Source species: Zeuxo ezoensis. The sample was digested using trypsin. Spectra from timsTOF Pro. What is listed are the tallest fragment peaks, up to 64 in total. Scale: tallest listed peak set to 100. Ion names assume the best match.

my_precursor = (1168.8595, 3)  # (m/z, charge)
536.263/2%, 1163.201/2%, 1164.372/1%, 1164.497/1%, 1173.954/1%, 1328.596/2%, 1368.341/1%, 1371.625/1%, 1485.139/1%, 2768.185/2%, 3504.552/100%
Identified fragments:
536.263	y6
1485.139	b32^2+
1163.201	precursor-NH3^3+
3504.552	precursor
Peptide candidates:
* LSGGSAQYSSANANSGSHATSSSQSGSNSVSLGSSASK (60%)
* something else (40%)